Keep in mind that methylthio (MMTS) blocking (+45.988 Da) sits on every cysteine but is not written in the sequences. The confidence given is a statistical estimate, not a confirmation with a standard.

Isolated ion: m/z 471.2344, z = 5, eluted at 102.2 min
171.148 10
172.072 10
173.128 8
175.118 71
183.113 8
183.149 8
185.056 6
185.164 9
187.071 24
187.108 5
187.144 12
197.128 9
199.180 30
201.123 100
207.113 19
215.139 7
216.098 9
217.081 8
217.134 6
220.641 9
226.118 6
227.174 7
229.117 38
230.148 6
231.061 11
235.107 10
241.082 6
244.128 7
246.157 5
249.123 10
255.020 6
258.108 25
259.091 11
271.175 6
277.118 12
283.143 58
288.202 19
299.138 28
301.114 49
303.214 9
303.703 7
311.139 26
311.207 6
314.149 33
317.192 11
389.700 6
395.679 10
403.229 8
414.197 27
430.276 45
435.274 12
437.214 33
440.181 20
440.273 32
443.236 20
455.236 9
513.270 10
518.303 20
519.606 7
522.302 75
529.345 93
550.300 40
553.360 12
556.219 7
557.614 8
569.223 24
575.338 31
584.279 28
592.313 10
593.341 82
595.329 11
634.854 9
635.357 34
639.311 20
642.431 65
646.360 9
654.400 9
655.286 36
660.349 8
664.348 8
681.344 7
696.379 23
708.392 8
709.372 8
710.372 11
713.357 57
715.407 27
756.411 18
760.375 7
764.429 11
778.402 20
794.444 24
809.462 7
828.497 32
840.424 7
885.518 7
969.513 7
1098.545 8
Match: YFEEIDDLTKEDEATIHKR (prob. 99%)
Modifications: none; Calculated mass: 2351.1281 Da; Matched intensity: 18%; Cleavages seen: 13 of 18; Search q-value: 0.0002; Protein: DNA topoisomerase 1 (TOP1, P04786); Protein positions: 605-623; Observed mass: 2351.136 Da
Ion assignments:
175.118 y1
283.143 a2
440.273 y3
311.139 b2
569.223 b4
440.181 b3
778.402 y13++
443.236 y11+++
553.360 y4
220.641 y3++
303.214 y2
654.400 y5
557.614 y14+++
664.348 y11++
1098.545 y9
969.513 y8
681.344 y17+++

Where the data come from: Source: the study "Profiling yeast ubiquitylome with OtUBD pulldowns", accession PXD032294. The biological source of the sample is Saccharomyces cerevisiae. Conditions of this sample: material: whole cell lysate, affinity pulldown eluate; medium: YPD; time: mid-exponential phase. For digestion, trypsin was used. For these measurements the instrument was Q Exactive.